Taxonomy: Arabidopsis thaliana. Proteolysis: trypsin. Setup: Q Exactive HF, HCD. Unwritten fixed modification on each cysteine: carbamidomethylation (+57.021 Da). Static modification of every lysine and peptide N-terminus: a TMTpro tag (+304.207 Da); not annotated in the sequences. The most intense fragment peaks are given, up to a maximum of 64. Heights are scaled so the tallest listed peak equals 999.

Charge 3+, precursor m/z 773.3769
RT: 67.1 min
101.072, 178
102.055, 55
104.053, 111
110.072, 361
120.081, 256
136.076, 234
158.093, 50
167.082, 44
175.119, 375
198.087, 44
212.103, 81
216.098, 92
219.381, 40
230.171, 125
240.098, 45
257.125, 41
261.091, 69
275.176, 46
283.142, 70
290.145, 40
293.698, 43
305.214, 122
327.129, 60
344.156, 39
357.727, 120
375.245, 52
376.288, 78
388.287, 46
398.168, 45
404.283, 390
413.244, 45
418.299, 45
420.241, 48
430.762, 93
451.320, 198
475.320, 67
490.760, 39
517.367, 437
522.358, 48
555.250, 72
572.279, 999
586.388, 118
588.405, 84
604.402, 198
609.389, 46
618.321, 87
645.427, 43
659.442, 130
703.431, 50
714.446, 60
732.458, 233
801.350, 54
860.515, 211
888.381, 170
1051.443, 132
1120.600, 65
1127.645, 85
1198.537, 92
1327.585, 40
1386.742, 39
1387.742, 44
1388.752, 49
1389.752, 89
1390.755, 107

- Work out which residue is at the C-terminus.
  Arginine (R)

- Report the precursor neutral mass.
  2317.109 Da, which is the difference m/z − 1.00728 multiplied by 3.

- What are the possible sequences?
  VLSQQMEFYSNDPNADR
Conf.: 99%

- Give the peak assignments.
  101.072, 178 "imm Q"
102.055, 55 "imm E"
104.053, 111 "imm M"
110.072, 361 "?"
120.081, 256 "imm F"
136.076, 234 "imm Y"
158.093, 50 "y1-17"
167.082, 44 "?"
175.119, 375 "y1"
198.087, 44 "internal SQ-18"
212.103, 81 "internal PN"
216.098, 92 "internal SQ"
219.381, 40 "?"
230.171, 125 "?"
240.098, 45 "?"
257.125, 41 "internal QQ"
261.091, 69 "internal ME"
275.176, 46 "?"
283.142, 70 "internal PNA"
290.145, 40 "y2"
293.698, 43 "?"
305.214, 122 "whole tag"
327.129, 60 "internal NDP"
344.156, 39 "y6(2+)"
357.727, 120 "?"
375.245, 52 "?"
376.288, 78 "a1"
388.287, 46 "?"
398.168, 45 "internal FYS"
404.283, 390 "b1"
413.244, 45 "?"
418.299, 45 "?"
420.241, 48 "?"
430.762, 93 "?"
451.320, 198 "?"
475.320, 67 "?"
490.760, 39 "?"
517.367, 437 "b2"
522.358, 48 "?"
555.250, 72 "y5-17"
572.279, 999 "y5"
586.388, 118 "b3-18"
588.405, 84 "?"
604.402, 198 "b3"
609.389, 46 "?"
618.321, 87 "?"
645.427, 43 "?"
659.442, 130 "?"
703.431, 50 "?"
714.446, 60 "b4-18"
732.458, 233 "b4"
801.350, 54 "y7"
860.515, 211 "b5"
888.381, 170 "y8"
1051.443, 132 "y9"
1120.600, 65 "b7"
1127.645, 85 "?"
1198.537, 92 "?"
1327.585, 40 "?"
1386.742, 39 "?"
1387.742, 44 "?"
1388.752, 49 "?"
1389.752, 89 "?"
1390.755, 107 "?"

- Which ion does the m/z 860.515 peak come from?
  The ion observed at m/z 860.515 is b5. It represents the first 5 residues (VLSQQ), charge 1+.

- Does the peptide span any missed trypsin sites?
  No.